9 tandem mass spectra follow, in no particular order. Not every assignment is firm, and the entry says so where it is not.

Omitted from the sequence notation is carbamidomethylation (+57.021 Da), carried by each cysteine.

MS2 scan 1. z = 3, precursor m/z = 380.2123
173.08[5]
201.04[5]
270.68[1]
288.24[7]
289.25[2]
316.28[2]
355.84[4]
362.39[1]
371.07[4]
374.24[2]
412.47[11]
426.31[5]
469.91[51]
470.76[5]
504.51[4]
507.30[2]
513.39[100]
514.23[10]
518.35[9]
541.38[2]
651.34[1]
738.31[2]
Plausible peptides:
- ISDIGLHDLR: confident
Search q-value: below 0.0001
Interpreted peaks: y6 2+ at 355.84, y7 2+ at 412.47, y8 2+ at 469.91, y9 2+ at 513.39, b2 at 201.04, b3 at 316.28, b8 2+ at 426.31, y9-H2O 2+ at 504.51, a2 at 173.08, precursor-H2O 3+ at 374.24

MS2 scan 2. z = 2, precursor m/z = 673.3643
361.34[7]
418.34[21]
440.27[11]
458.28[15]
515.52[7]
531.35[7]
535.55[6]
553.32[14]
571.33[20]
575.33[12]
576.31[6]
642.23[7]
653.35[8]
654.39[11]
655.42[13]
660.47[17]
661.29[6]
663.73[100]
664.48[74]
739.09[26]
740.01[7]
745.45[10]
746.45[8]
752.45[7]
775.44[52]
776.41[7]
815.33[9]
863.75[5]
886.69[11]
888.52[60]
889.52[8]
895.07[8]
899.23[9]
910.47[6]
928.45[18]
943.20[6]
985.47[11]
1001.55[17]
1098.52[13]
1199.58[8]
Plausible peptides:
- GTDALLDELGLTK: confident
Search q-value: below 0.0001
Interpreted peaks: y3 at 361.34, y4 at 418.34, y5 at 531.35, y6 at 660.47, y7 at 775.44, y8 at 888.52, y9 at 1001.55, b5 at 458.28, b6 at 571.33, b8 at 815.33, b9 at 928.45, b10 at 985.47, b11 at 1098.52, b12 at 1199.58, b5-H2O at 440.27, b6-H2O at 553.32, b9-H2O at 910.47, precursor-H2O 2+ at 664.48, y6 isotope at 661.29, y7 isotope at 776.41, y8 isotope at 889.52

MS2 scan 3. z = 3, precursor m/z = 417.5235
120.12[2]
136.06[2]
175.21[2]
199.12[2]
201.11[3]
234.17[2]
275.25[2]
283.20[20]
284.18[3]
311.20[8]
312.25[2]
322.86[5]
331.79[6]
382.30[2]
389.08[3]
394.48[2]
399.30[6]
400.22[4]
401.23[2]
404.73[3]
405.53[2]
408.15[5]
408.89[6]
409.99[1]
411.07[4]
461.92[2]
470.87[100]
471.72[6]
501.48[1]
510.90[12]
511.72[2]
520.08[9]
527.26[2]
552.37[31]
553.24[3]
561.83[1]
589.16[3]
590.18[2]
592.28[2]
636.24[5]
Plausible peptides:
- FYYDEEEKK: confident
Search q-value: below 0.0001
Interpreted peaks: y5 2+ at 331.79, y7 2+ at 470.87, y8 2+ at 552.37, b2 at 311.20, b4 at 589.16, a2 at 283.20, b4 isotope at 590.18

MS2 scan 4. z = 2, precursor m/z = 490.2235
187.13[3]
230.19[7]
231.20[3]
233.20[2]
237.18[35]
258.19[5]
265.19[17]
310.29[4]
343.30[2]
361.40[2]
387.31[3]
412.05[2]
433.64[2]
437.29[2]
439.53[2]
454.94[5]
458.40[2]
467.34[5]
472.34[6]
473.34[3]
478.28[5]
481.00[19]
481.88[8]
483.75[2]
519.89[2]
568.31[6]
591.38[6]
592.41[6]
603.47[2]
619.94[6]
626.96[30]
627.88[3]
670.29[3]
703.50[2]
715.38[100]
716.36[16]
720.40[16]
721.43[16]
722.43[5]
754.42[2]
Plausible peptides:
- TYFEEYK: fairly confident
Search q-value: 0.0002
Interpreted peaks: y2 at 310.29, y4 at 568.31, y5 at 715.38, b2 at 265.19, b5 at 670.29, a2 at 237.18, precursor-H2O 2+ at 481.00, y5 isotope at 716.36

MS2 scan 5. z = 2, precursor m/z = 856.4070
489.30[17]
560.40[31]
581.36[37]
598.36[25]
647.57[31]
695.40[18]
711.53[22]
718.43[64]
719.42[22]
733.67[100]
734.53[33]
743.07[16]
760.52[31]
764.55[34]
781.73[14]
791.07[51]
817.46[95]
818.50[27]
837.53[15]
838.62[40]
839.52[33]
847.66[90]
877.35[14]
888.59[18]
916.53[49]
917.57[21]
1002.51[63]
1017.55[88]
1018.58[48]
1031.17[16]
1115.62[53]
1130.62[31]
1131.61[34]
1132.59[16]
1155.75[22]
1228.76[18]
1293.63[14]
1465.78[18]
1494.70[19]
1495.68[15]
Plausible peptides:
- MDGDYLTVVHSFEAK: confident
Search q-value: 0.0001
Interpreted peaks: y5 at 581.36, y6 at 718.43, y7 at 817.46, y8 at 916.53, y9 at 1017.55, y10 at 1130.62, y11 at 1293.63, y11 2+ at 647.57, y13 at 1465.78, y13 2+ at 733.67, y14 2+ at 791.07, b6 at 695.40, b10 at 1131.61, b13 at 1494.70, b8-H2O at 877.35, precursor-H2O 2+ at 847.66, y6 isotope at 719.42, y7 isotope at 818.50, y8 isotope at 917.57, y9 isotope at 1018.58, b10 isotope at 1132.59, b13 isotope at 1495.68

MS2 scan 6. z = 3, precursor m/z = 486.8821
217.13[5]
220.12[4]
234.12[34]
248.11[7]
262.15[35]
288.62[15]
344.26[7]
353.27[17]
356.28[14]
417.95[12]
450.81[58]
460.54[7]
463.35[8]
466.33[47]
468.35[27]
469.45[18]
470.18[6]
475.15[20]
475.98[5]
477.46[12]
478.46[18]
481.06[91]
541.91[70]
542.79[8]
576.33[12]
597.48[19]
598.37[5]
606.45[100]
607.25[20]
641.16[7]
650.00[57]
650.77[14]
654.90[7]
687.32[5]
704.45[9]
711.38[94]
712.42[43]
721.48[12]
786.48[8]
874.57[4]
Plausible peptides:
- CSEFTEEICRK: confident
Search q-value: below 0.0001
Interpreted peaks: y3 at 463.35, y4 at 576.33, y4 2+ at 288.62, y5 2+ at 353.27, y6 2+ at 417.95, y7 2+ at 468.35, y8 2+ at 541.91, y9 2+ at 606.45, y10 2+ at 650.00, b2 at 248.11, y5-H2O at 687.32, y5-H2O 2+ at 344.26, y9-H2O 2+ at 597.48, a2 at 220.12, precursor-H2O 3+ at 481.06

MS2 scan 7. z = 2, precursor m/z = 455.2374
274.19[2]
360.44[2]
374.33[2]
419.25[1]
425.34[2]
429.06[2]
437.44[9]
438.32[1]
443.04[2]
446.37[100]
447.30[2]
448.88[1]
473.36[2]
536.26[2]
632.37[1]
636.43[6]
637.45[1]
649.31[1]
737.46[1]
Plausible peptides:
- DGTYVINK: confident
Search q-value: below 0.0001
From protein: ferroxidase (A0A8W8I1J6)
Location: 105-112
Species: Magallana gigas
Interpreted peaks: y3 at 374.33, y4 at 473.36, y5 at 636.43, b4 at 437.44, b5 at 536.26, b4-H2O at 419.25, precursor-H2O 2+ at 446.37, b4 isotope at 438.32, y5 isotope at 637.45

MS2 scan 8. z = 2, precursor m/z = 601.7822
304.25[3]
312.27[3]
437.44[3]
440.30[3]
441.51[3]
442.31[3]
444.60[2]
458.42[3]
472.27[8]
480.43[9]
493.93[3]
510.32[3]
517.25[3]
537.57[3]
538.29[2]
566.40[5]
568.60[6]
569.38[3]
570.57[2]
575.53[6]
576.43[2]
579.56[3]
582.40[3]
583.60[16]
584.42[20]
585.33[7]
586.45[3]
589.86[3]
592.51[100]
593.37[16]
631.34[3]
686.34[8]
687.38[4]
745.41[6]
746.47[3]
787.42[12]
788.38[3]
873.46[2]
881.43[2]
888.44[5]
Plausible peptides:
- AGDATTTICHR: confident
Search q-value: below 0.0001
From protein: methenyltetrahydrofolate cyclohydrolase (A0A8W8IQG9)
Location: 218-228
Species: Magallana gigas
Interpreted peaks: y2 at 312.27, y3 at 472.27, y4 at 585.33, y5 at 686.34, y6 at 787.42, y7 at 888.44, y8 2+ at 480.43, b6 at 517.25, b9-H2O at 873.46, precursor-H2O 2+ at 592.51, y4 isotope at 586.45, y5 isotope at 687.38, y6 isotope at 788.38

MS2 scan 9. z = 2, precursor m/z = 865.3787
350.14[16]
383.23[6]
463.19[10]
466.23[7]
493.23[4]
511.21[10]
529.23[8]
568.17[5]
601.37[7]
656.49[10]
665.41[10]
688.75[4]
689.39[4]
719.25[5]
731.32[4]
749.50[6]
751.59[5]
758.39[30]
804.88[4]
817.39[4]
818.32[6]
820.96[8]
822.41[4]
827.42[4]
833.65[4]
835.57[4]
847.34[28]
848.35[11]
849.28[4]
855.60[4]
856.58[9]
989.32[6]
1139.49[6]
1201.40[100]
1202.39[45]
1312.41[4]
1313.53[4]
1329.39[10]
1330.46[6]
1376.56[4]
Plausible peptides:
- TISVQPDGNSYDM[+15.9949]MR: tentative
- TISVQPDGNSYDMM[+15.9949]R: tentative
Interpreted peaks, taking the likeliest candidate: y4 at 568.17, y5 at 731.32, y6 at 818.32, y8 at 989.32, y10 at 1201.40, y10 2+ at 601.37, y11 at 1329.39, y11 2+ at 665.41, y13 2+ at 758.39, b5 at 529.23, y11-NH3 at 1312.41, y11-H2O 2+ at 656.49, b4-H2O at 383.23, b5-H2O at 511.21, precursor-H2O 2+ at 856.58, y10 isotope at 1202.39, y11-NH3 isotope at 1313.53, y11 isotope at 1330.46

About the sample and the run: Organism(s): Magallana gigas. Enzyme used for proteolysis: trypsin. The fragment scans are low resolution (about ±0.5 m/z).